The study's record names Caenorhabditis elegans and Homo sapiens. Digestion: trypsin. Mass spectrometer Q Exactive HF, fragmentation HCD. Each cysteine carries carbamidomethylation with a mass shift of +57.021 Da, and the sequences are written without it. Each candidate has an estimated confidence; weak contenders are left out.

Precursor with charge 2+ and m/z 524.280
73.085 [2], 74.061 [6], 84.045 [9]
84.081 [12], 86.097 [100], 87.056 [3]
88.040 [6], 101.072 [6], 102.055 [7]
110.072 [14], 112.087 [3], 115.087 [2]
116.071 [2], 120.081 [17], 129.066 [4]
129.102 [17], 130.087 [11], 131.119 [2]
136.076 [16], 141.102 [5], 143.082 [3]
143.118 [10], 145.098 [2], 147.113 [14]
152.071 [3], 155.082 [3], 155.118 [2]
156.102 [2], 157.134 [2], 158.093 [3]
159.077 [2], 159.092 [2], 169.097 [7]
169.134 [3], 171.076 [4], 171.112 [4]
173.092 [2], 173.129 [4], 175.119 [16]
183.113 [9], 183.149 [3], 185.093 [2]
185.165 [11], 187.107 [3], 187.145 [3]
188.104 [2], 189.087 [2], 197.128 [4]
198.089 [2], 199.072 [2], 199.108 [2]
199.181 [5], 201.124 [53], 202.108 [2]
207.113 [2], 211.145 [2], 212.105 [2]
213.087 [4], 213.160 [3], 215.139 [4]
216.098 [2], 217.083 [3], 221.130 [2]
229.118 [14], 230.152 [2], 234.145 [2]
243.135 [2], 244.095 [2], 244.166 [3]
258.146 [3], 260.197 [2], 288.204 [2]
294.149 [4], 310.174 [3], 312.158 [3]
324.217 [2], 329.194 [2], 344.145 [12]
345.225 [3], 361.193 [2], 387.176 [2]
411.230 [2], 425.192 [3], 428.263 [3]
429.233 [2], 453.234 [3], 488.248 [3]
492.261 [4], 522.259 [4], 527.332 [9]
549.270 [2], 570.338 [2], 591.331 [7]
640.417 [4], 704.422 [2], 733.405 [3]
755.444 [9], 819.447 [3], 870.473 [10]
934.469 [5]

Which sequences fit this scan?
  IDDIVM[Oxidation]AVR (99%)

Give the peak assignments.
86.097 [imm. L/I] | 88.040 [imm. D] | 112.087 [imm. R-NH3] | 158.093 [y(1)-NH3] | 175.119 [y(1)] | 201.124 [a(2)] | 229.118 [b(2)] | 344.145 [b(3)] | 345.225 [y(3)] | 428.263 [y(4)-CH4SO] | 492.261 [y(4)] | 527.332 [y(5)-CH4SO] | 591.331 [y(5)] | 640.417 [y(6)-CH4SO] | 755.444 [y(7)-CH4SO] | 819.447 [y(7)] | 870.473 [y(8)-CH4SO] | 934.469 [y(8)]

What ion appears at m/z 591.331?
Peak at m/z 591.331, assigned y(5): the last 5 residues (VMAVR), charge 1+.

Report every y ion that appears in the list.
y1, y3, y4, y5, y7 and y8.

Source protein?
T-complex protein 1 subunit delta (cct-4, P47208, Caenorhabditis elegans), residues 532 to 540.

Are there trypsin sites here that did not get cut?
None present.